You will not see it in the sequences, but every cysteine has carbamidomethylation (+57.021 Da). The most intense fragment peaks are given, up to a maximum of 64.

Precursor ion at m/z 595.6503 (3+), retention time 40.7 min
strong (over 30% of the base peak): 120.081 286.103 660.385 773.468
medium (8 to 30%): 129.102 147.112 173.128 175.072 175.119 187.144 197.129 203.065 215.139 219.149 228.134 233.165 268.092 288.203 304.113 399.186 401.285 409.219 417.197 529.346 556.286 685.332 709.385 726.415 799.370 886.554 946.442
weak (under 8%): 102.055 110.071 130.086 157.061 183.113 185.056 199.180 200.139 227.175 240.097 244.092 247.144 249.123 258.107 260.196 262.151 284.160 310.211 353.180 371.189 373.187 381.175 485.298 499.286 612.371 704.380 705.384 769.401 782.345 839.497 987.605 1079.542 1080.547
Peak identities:
175.119: y1
262.151: y2
409.219: y3
556.286: y4
685.332: y5
799.370: y6
946.442: y7
499.286: b4
612.371: b5
726.415: b6
839.497: b7
782.345: y6-17
120.081: b2-18^2
709.385: b6-17
353.180: int. QEI-18
371.189: int. QEI
102.055: imm E
Hits:
1. KQEILNLFNEFFSR: 99%
PTMs: none
Precursor error: +1.9 ppm
Intensity explained: 28%
Residues whose order the peaks leave open: K1-I4

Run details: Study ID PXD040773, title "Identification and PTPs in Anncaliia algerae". Species sampled: Anncaliia algerae. Experimental condition: material: purified polar tubes from germinated spores; extract: sequential extract: 2.5% SDS, then 2.5% SDS with 100 mM DTT. Digestion protease: trypsin. Acquired on Q Exactive HF with HCD.